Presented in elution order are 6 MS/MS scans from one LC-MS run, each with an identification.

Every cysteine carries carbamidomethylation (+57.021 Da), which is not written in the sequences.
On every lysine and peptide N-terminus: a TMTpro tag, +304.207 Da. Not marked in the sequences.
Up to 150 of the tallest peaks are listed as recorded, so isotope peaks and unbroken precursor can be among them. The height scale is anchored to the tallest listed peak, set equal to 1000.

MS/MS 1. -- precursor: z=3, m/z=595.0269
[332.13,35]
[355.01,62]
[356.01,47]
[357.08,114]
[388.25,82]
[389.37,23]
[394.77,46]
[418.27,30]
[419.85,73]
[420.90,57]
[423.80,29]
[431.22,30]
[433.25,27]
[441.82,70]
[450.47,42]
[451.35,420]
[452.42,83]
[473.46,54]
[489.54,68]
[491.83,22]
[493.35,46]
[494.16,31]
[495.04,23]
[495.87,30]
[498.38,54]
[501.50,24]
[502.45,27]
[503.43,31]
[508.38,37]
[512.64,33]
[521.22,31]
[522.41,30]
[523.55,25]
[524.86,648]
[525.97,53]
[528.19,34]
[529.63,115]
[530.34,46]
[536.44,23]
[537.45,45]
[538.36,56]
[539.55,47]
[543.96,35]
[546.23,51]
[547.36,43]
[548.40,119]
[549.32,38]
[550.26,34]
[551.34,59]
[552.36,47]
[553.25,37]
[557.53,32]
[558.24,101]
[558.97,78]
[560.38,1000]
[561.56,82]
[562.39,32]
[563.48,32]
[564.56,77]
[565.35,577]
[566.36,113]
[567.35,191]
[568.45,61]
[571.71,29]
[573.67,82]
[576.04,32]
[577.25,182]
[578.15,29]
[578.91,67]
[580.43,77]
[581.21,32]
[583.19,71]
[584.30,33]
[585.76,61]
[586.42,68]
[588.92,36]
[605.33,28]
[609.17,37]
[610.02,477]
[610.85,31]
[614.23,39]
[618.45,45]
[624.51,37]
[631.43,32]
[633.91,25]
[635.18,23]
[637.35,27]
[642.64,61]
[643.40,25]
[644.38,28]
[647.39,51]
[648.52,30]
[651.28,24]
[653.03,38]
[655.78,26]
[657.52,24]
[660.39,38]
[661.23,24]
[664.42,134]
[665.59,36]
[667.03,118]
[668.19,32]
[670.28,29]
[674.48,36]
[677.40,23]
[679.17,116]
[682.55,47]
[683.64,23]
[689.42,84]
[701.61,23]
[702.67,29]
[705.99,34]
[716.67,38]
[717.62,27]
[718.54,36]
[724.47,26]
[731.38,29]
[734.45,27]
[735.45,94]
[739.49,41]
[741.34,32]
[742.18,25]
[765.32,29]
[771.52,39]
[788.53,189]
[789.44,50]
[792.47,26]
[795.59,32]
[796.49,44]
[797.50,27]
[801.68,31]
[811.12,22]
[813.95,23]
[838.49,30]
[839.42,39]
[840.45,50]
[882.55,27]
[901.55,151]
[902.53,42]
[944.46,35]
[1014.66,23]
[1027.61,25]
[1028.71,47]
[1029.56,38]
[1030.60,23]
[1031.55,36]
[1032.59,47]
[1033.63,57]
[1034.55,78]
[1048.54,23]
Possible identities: {"DVVAVIM(+15.99)AVNK": "99%"}
Explained intensity: 42%
Protein match: Rod cGMP-specific 3',5'-cyclic phosphodiesterase subunit beta (PDE6B, P35913)
Fragment ions:
451.35,y1
452.42,y1 isotope
524.86,b7^2
560.38,b8^2
565.35,y2
566.36,y2 isotope
610.02,b9^2
664.42,y3
665.59,y3 isotope
667.03,b10^2
689.42,b4
735.45,y4
788.53,b5
789.44,b5 isotope
901.55,b6
902.53,b6 isotope

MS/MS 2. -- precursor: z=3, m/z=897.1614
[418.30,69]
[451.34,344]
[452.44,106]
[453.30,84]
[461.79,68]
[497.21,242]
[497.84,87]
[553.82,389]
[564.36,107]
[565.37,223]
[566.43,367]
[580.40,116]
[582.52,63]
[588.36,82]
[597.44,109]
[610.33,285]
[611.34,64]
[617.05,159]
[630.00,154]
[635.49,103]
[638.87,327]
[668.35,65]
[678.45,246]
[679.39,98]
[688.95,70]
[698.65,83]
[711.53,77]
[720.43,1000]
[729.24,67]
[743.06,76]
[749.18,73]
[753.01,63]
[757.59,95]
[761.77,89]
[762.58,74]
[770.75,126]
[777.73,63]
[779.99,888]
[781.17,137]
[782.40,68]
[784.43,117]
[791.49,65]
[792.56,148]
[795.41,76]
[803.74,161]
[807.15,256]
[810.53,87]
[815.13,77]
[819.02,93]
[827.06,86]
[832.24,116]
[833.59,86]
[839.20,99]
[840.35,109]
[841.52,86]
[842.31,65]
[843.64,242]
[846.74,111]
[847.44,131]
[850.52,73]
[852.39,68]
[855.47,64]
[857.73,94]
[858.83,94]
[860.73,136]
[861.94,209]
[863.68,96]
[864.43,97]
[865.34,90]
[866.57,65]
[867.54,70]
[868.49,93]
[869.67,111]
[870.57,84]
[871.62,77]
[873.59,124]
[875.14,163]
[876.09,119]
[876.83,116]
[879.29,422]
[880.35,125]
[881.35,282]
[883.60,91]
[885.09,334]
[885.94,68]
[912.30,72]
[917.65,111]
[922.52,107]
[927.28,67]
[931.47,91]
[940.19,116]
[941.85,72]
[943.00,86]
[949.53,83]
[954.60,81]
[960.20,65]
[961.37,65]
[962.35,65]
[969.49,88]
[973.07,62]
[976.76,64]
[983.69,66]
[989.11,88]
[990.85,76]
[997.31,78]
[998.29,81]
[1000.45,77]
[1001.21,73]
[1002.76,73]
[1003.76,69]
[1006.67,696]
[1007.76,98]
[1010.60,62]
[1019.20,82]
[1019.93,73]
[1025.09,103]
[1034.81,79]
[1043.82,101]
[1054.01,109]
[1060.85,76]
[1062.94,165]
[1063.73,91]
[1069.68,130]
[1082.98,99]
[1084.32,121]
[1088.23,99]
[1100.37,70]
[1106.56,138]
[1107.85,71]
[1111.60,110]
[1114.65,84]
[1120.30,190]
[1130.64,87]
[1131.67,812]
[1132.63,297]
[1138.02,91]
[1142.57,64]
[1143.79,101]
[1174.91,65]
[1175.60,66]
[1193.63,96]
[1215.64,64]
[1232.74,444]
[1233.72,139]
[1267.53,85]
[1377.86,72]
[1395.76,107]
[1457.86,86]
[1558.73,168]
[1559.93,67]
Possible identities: {"SFAPGSAALSTYTPENLLNK": "99%"}
Explained intensity: 41%
Protein match: Protein LRATD2 (LRATD2, Q96KN1)
Fragment ions:
451.34,y1
452.44,y1 isotope
553.82,b9^2
565.37,y2
566.43,y7^2
597.44,b10^2
610.33,b3
611.34,b3 isotope
617.05,y8^2
638.87,b11-H2O^2
678.45,y3
679.39,y3 isotope
720.43,b12-H2O^2
779.99,b13^2
791.49,y4
792.56,y11^2
922.52,b7
1006.67,b17^2
1106.56,b9
1114.65,y7-NH3
1120.30,b19^2
1131.67,y7
1132.63,y7 isotope
1175.60,b10-H2O
1193.63,b10
1215.64,y8-NH3
1232.74,y8
1233.72,y8 isotope
1377.86,y9-H2O
1395.76,y9
1558.73,b13
1559.93,b13 isotope

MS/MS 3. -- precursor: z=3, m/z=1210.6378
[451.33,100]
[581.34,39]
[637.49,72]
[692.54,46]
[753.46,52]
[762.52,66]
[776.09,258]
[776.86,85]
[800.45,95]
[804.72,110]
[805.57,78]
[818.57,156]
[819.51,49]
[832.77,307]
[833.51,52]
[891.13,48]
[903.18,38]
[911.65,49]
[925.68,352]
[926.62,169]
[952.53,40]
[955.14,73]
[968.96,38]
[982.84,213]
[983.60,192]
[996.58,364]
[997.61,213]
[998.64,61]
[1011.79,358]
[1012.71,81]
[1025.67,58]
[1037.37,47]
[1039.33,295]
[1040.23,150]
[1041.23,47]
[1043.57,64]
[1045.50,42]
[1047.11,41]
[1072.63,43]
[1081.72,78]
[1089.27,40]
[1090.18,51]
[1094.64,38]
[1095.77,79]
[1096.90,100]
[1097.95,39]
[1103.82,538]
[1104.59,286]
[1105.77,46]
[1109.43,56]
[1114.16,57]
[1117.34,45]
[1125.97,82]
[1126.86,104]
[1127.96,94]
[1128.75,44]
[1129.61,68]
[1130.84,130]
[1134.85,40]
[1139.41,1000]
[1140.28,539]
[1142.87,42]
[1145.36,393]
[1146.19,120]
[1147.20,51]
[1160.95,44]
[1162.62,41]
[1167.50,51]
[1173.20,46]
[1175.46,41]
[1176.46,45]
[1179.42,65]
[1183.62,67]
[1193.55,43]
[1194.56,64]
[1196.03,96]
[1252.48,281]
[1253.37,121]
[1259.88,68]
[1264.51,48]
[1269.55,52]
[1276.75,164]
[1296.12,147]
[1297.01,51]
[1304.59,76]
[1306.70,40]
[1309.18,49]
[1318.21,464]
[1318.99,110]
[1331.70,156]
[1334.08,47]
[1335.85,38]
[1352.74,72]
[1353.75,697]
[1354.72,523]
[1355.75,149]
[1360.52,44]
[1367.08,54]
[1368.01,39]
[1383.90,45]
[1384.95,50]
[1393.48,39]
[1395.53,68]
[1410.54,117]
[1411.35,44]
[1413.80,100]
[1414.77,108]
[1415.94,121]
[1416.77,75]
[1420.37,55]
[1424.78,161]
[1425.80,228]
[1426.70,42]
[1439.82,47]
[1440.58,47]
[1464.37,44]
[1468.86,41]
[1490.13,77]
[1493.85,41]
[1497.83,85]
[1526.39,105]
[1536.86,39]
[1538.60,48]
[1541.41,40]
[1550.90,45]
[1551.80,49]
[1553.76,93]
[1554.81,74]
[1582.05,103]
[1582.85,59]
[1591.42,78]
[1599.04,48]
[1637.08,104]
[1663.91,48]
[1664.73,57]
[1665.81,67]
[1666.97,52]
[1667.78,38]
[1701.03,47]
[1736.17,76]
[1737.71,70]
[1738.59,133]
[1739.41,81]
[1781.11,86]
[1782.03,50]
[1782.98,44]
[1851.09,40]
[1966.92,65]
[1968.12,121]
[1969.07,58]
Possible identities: {"YLATGDFGGNLHIWNLEAPEMPVYSVK": "99%"}
Explained intensity: 41%
Protein match: Dynein axonemal assembly factor 10 (DNAAF10, Q96MX6)
Fragment ions:
451.33,y1
581.34,b2
637.49,y3
753.46,b4
776.09,b12^2
800.45,y4
832.77,b13^2
891.13,y13^2
925.68,b14^2 or b6
982.84,b15^2
996.58,y6
997.61,y6 isotope
1039.33,b16^2
1072.63,b7
1103.82,b17^2
1129.61,b8
1139.41,b18^2
1252.48,b20^2
1353.75,y9
1354.72,y9 isotope
1410.54,y22^2
1413.80,b11
1414.77,b11 isotope
1415.94,b23^2
1424.78,y10
1550.90,b12
1551.80,b12 isotope
1553.76,y11
1554.81,y11 isotope
1582.05,y26^2
1663.91,b13
1664.73,b13 isotope
1781.11,y13
1782.03,y13 isotope
1966.92,y14

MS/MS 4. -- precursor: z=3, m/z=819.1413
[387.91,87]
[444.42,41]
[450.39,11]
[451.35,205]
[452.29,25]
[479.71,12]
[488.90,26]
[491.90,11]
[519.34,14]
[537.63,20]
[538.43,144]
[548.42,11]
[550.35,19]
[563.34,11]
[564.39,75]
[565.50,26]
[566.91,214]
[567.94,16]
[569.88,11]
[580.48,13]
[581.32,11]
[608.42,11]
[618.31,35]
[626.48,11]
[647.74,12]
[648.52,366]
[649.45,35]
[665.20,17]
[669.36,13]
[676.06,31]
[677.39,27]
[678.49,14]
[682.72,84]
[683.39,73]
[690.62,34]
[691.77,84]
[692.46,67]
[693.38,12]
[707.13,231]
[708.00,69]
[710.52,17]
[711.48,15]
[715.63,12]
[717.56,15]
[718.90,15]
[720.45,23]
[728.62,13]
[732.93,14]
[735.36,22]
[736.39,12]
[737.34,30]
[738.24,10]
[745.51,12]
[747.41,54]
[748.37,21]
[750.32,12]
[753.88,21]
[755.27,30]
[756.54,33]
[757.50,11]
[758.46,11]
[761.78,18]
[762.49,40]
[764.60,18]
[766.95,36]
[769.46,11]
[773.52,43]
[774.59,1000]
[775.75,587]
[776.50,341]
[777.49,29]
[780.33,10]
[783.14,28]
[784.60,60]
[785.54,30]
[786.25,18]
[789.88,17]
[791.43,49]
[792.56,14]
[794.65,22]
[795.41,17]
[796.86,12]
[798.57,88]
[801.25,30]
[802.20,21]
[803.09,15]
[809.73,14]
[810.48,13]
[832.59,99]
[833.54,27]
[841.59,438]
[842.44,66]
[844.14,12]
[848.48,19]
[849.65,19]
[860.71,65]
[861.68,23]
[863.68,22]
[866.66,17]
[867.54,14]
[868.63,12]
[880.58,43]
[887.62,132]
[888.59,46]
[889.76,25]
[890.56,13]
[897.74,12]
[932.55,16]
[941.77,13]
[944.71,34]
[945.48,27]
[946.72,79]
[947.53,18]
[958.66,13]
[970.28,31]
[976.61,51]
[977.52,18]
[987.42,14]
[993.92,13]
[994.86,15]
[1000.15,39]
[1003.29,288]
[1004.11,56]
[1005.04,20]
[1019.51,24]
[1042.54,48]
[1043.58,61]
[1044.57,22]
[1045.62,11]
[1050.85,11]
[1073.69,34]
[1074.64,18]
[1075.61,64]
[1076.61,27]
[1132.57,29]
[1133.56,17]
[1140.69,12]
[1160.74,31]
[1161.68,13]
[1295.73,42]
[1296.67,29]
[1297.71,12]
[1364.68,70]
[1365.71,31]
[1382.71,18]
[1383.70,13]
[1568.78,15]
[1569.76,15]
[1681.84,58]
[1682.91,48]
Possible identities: {"DVVETQVGYSWLPLLK": "99%"}
Explained intensity: 60%
Protein match: Dedicator of cytokinesis protein 9 (DOCK9, Q9BZ29)
Fragment ions:
387.91,y4^2
451.35,y1
452.29,y1 isotope
538.43,b7^2
564.39,y2
565.50,y2 isotope
566.91,b8^2
618.31,b3
648.52,b9^2
682.72,b10-H2O^2 or y9-NH3^2
691.77,b10^2
747.41,b4
748.37,b4 isotope
756.54,y4-H2O
757.50,y4-H2O isotope
774.59,y4
775.75,y4 isotope
832.59,b12-H2O^2
841.59,b12^2
887.62,y5
888.59,y5 isotope
946.72,b14^2
976.61,b6
977.52,b6 isotope
1003.29,b15^2
1073.69,y6
1074.64,y6 isotope
1075.61,b7
1076.61,b7 isotope
1132.57,b8
1133.56,b8 isotope
1160.74,y7
1161.68,y7 isotope
1295.73,b9
1296.67,b9 isotope
1364.68,b10-H2O
1681.84,b12
1682.91,b12 isotope

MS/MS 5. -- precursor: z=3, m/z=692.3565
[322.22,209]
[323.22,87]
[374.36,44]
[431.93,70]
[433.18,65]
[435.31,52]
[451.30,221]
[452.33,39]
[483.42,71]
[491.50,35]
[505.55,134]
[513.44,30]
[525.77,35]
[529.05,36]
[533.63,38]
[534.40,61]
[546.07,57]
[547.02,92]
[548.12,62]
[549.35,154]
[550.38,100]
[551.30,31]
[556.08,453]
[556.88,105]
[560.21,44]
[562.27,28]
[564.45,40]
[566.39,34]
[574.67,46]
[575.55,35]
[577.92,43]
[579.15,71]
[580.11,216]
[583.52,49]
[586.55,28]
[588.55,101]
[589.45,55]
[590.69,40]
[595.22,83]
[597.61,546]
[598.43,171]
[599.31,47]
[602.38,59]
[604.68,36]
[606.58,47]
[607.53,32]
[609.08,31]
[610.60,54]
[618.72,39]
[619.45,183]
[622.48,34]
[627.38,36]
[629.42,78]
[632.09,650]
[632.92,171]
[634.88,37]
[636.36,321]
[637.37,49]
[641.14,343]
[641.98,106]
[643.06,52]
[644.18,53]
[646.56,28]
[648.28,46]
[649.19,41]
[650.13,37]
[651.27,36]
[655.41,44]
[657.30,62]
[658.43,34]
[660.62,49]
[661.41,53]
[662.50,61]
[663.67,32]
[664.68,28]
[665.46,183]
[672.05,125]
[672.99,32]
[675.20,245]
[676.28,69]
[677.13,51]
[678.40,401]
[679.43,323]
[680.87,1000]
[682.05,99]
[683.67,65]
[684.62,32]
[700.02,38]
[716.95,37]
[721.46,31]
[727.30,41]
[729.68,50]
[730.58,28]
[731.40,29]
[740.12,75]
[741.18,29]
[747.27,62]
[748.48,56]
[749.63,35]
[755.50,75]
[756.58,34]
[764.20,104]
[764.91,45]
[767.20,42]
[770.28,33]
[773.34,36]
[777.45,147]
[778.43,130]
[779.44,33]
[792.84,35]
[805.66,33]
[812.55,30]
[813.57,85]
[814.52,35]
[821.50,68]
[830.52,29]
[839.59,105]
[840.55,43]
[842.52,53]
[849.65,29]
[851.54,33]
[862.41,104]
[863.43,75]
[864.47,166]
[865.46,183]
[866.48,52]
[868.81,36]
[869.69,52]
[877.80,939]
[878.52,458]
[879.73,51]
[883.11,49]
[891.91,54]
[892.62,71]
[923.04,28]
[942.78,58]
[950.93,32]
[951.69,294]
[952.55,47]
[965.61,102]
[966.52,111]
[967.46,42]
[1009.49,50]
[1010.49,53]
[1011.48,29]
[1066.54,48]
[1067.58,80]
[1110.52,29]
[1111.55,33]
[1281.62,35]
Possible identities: {"QWQDFTTSVENLFR": "90%"}
Explained intensity: 24%
Protein match: Nesprin-2 (SYNE2, Q8WXH0)
Fragment ions:
322.22,y2
435.31,y3
549.35,y4
597.61,b7-H2O^2
619.45,b2
641.14,b8-H2O^2
678.40,y5
764.20,b10^2
777.45,y6
862.41,b4
864.47,y7
877.80,b12^2
965.61,y8
1009.49,b5
1066.54,y9
1110.52,b6

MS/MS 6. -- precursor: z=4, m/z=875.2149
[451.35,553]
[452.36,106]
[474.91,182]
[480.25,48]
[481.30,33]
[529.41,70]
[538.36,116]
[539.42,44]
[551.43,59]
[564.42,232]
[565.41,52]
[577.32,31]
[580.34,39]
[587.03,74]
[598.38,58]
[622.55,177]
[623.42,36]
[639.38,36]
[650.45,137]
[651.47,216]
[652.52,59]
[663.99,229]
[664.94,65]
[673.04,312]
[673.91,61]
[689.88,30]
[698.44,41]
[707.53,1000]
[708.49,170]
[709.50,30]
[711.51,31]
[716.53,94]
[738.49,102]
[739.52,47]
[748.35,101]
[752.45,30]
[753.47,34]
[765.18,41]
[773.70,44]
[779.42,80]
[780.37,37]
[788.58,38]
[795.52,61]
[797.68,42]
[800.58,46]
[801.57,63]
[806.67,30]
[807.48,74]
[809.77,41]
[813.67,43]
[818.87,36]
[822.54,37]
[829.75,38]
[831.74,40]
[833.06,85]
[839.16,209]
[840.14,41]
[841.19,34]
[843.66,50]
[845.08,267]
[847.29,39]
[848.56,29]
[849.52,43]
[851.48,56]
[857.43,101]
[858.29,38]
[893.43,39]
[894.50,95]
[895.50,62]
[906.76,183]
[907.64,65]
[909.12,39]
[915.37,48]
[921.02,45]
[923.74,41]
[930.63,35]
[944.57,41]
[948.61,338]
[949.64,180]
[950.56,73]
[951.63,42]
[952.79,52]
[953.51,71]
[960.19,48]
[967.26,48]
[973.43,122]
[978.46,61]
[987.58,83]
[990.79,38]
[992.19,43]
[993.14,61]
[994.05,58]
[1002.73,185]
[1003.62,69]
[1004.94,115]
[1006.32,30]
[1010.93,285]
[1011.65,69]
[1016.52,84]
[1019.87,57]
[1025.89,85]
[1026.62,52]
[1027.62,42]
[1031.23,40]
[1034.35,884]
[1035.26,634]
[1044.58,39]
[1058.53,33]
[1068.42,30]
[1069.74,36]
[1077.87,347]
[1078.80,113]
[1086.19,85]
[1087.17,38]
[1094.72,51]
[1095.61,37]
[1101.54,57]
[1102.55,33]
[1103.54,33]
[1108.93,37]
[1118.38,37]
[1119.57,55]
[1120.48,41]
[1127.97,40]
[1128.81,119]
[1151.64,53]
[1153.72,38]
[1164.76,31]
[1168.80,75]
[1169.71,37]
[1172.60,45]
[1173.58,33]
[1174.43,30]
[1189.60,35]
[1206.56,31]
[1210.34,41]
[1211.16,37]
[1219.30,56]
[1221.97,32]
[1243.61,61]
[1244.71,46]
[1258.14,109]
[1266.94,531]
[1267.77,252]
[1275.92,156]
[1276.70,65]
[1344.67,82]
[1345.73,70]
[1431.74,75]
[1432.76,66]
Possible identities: {"FVVEDYDATSPNDFVGQFTLPLSSLK": "99%"}
Explained intensity: 39%
Protein match: 1-phosphatidylinositol 4,5-bisphosphate phosphodiesterase delta-3 (PLCD3, Q8N3E9)
Fragment ions:
451.35,y1
474.91,y6^2
551.43,b2
564.42,y2
565.41,y2 isotope
622.55,a3 or b8^2
650.45,b3
651.47,y3
652.52,y3 isotope
673.04,b9^2
716.53,b10^2
738.49,y4
739.52,y4 isotope
779.42,b4
780.37,b4 isotope
894.50,b5
895.50,b5 isotope
930.63,y6-H2O
948.61,y6
949.64,y6 isotope
1002.73,b15^2
1034.35,y16^2
1077.87,y17^2
1086.19,b17-H2O^2
1172.60,b7
1173.58,b7 isotope
1243.61,b8
1244.71,b8 isotope
1266.94,b20-H2O^2
1275.92,b20^2
1344.67,b9
1345.73,b9 isotope
1431.74,b10
1432.76,b10 isotope

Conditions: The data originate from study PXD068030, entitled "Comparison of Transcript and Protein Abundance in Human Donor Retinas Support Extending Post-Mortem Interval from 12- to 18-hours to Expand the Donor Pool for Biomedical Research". Sample source (organism): Homo sapiens. Recorded for this sample: material: retina (macular punch inferior to fovea); mixed in multiplex: post-mortem interval 12 h and 18 h, 7 donors; fraction: high pH fraction 32% acetonitrile. The protein sample was treated with trypsin for digestion. These are CID spectra acquired on Orbitrap Eclipse. Fragments were measured at unit resolution, so match them within 0.5 m/z.